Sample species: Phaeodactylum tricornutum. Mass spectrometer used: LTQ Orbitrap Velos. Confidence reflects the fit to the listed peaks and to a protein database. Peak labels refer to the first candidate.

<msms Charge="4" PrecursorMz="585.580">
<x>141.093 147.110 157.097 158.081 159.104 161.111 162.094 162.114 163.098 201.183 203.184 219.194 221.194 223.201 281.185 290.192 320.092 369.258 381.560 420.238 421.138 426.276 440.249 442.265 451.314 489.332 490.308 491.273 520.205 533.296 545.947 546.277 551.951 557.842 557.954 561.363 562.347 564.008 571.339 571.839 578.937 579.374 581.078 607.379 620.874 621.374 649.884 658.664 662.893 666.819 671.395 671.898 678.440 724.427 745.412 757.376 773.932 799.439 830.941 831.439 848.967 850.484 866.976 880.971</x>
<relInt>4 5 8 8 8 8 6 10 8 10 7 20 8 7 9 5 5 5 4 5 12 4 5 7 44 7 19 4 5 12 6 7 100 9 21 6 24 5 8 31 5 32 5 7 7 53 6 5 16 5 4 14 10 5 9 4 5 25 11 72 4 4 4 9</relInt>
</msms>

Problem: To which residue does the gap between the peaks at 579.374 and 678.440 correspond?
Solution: Taking the difference yields 99.066, in agreement with valine (V), residue mass 99.068.

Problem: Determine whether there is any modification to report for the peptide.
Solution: Yes. Modification entry: an iTRAQ 8-plex tag on the N-terminus, an iTRAQ 8-plex tag on K1, oxidation on M7 and an iTRAQ 8-plex tag on K12.

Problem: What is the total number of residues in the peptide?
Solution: Length: 12 residues.

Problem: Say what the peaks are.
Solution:
y2++: 290.192
internal M(+15.99)GD: 320.092
b1++: 369.258
internal TM(+15.99)GD: 421.138
b2++: 426.276
y1+: 451.314
b3++: 490.308
y2-H2O+: 561.363
y2-NH3+: 562.347
b4++: 571.839
y2+: 579.374
prec-H2O++++: 581.078
b5++: 621.374
b6-H2O++: 662.893
b6++: 671.898
y3+: 678.440
b7++: 745.412
b8++: 773.932
b9++: 831.439
y5+: 850.484
b10++: 880.971

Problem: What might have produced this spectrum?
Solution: (+304.21)-K(+304.21)NQYVTM(+15.99)GDVQK(+304.21)
Est. probability: 0.99

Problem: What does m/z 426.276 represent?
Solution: That's b2++ at m/z 426.276, in other words the first 2 residues (KN), charge 2+.

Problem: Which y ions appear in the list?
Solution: y1, y2, y3 and y5.

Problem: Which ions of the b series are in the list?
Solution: b1, b2, b3, b4, b5, b6, b7, b8, b9 and b10.